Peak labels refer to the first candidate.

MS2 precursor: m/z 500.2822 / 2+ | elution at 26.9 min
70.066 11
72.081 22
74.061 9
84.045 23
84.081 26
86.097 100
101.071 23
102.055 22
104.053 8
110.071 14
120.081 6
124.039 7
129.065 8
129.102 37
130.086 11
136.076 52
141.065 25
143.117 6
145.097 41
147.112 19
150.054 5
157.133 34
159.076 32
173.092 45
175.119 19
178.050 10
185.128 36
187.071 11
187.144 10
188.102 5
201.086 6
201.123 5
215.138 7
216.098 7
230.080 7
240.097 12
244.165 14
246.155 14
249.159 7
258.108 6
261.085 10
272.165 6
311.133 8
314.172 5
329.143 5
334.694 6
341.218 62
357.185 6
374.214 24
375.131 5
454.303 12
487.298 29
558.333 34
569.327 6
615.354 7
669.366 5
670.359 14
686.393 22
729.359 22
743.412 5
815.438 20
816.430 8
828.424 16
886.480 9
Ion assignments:
- 84.045: immonium E-H2O
- 86.097: immonium L/I
- 101.071: immonium Q
- 102.055: immonium E
- 157.133: a2
- 175.119: y1
- 185.128: b2
- 246.155: y2
- 311.133: int. AEQ-H2O
- 314.172: b3
- 329.143: int. AEQ
- 357.185: y3-NH3
- 374.214: y3
- 487.298: y4
- 558.333: y5
- 669.366: y6-NH3
- 686.393: y6
- 815.438: y7
- 886.480: y8
Top hit: LAEQALQAR
Match confidence: 99%
Formula: C42H74N14O14
Theoretical neutral mass: 998.5509 Da
Error: -1.0 ppm
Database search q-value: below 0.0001
Protein: Cilia- and flagella-associated protein 45 (100119909, A0A7M7HGM2)
Taxon: Nasonia vitripennis
Probable co-eluting peptide: TAVC(cam)DIPPK (2+), giving y1 147.112, b2 173.092, y2 244.165, y3 341.218, y4 454.303, y5 569.327, y6 729.359, y7 828.424

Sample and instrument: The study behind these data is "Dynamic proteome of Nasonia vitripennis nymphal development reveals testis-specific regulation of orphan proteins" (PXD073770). Sample source (organism): Nasonia vitripennis. The protease here was trypsin. The measurements were made on Q Exactive HF.